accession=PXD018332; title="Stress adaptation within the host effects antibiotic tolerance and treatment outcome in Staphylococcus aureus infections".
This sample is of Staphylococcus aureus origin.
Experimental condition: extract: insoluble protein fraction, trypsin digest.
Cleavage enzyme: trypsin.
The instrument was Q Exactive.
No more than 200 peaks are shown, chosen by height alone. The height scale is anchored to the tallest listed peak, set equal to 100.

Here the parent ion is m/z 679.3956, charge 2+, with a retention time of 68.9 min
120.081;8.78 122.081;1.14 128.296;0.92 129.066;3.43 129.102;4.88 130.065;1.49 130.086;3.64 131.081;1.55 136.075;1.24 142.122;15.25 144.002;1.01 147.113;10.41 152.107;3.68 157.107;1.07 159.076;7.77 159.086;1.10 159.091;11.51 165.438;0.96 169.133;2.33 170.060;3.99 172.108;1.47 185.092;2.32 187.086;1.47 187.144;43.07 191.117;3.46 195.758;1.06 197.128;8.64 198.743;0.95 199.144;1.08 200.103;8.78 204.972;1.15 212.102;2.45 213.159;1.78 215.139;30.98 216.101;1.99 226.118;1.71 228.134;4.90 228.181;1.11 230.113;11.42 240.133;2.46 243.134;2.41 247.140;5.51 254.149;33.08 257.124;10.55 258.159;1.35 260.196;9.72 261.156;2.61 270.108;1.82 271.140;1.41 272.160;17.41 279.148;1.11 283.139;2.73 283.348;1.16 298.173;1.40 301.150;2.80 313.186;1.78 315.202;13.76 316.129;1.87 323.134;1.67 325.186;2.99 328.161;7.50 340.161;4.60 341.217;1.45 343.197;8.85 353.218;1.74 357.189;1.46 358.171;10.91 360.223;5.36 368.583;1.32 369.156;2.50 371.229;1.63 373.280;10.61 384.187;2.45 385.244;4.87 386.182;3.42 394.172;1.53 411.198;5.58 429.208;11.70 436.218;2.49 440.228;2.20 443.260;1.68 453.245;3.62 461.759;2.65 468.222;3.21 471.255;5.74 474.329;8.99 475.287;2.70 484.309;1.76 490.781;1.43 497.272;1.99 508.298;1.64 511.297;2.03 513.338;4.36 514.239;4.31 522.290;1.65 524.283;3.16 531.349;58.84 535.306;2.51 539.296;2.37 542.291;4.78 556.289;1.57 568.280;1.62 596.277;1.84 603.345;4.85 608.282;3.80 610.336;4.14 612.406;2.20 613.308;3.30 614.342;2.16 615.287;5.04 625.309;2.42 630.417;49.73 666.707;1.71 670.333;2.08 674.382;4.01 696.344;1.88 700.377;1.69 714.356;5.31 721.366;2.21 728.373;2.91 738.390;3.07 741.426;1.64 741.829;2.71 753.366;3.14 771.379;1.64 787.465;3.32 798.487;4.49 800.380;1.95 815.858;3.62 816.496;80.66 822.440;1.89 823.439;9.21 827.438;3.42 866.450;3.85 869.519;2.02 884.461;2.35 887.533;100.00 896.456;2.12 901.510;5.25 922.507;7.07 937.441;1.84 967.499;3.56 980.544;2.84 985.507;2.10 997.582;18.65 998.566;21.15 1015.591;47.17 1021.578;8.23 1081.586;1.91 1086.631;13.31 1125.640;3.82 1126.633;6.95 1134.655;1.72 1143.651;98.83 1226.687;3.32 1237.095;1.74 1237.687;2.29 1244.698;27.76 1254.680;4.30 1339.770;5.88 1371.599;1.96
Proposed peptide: ITGAQAWVGTLLK
Conf.: secure, 99%
Chemical formula: C63H104N16O17
Monoisotopic mass: 1356.7765 Da
Intensity explained: 75%
Bond coverage: 12 of 12
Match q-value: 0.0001
Measured neutral mass: 1356.777 Da
Order not shown by the fragments: none
Annotated peaks: 129.066 internal-GA, 129.102 y1-H2O, 130.086 y1-NH3, 131.081 internal-TG-CO, 147.113 y1, 159.076 internal-TG, 159.091 Imm-W, 172.108 internal-AQ-CO, 187.144 a2, 197.128 b2-H2O, 200.103 internal-AQ, 212.102 internal-TGA-H2O, 215.139 b2, 230.113 internal-TGA, 254.149 b3-H2O, 257.124 internal-GAQ, 260.196 y2, 271.140 internal-AQA, 272.160 b3, 315.202 a4, 325.186 b4-H2O, 328.161 internal-GAQA, 343.197 b4, 357.189 internal-AWV, 358.171 internal-TGAQ, 371.229 internal-VGTL, 373.280 y3, 385.244 internal-GTLL, 386.182 internal-QAW, 443.260 a5, 453.245 b5-H2O, 471.255 b5, 474.329 y4, 508.298 y9^2+, 513.338 y5-H2O, 524.283 b6-H2O, 531.349 y5, 535.306 y10-NH3^2+, 542.291 b6, 612.406 y6-H2O, 614.342 y12-NH3^2+, 630.417 y6, 700.377 a7, 728.373 b7, 798.487 y7-H2O, 816.496 y7, 827.438 b8, 866.450 b9-H2O, 869.519 y8-H2O, 884.461 b9, 887.533 y8, 967.499 b10-H2O, 985.507 b10, 997.582 y9-H2O, 998.566 y9-NH3, 1015.591 y9, 1086.631 y10, 1125.640 y11-H2O, 1126.633 y11-NH3, 1143.651 y11, 1226.687 y12-H2O, 1244.698 y12